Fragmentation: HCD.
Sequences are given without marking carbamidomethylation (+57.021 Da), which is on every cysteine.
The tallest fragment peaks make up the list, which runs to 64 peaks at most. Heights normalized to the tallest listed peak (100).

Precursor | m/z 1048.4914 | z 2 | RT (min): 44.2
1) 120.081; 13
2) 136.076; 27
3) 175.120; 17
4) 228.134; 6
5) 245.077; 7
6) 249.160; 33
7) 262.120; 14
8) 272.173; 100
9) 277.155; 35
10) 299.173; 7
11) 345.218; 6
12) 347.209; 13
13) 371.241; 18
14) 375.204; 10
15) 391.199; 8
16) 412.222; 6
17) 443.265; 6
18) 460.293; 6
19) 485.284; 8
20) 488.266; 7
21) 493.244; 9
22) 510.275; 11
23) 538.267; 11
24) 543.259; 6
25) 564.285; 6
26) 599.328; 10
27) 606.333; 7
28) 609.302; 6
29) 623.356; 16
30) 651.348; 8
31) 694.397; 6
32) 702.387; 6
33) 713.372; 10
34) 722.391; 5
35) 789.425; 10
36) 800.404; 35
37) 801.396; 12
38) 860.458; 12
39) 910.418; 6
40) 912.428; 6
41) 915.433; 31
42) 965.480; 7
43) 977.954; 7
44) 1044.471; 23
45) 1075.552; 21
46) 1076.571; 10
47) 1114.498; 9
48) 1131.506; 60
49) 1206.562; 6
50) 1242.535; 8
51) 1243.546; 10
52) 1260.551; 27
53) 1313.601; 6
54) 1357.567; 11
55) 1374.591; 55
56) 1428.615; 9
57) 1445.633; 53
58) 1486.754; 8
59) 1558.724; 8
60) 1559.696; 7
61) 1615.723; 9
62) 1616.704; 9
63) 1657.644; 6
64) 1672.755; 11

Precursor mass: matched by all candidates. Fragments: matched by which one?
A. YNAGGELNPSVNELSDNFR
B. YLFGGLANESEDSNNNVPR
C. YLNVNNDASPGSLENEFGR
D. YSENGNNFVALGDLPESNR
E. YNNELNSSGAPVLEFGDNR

B
Matched b and y ion counts: 1 for A, 22 for B, 4 for C, 1 for D and 1 for E.

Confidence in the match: secure
Identified fragments:
| m/z | ion |
|---|---|
| 120.08 | F immonium |
| 136.08 | Y immonium |
| 175.12 | y1 |
| 228.13 | GGL internal |
| 245.08 | ED internal |
| 249.16 | a2 |
| 262.12 | FGG internal |
| 272.17 | y2 |
| 277.16 | b2 |
| 299.17 | LAN internal |
| 371.24 | y3 |
| 375.20 | LFGG internal |
| 485.28 | y4 |
| 510.28 | a5 |
| 538.27 | b5 |
| 599.33 | y5 |
| 623.36 | a6 |
| 651.35 | b6 |
| 694.40 | a7 |
| 713.37 | y6 |
| 722.39 | b7 |
| 800.40 | y7 |
| 910.42 | y17^2 |
| 915.43 | y8 |
| 965.48 | b9 |
| 1044.47 | y9 |
| 1131.51 | y10 |
| 1242.54 | y11-H2O |
| 1243.55 | y11-H2O+i |
| 1260.55 | y11 |
| 1357.57 | y12-NH3 |
| 1374.59 | y12 |
| 1428.62 | y13-NH3 |
| 1445.63 | y13 |
| 1558.72 | y14 |
| 1615.72 | y15 |
| 1672.76 | y16 |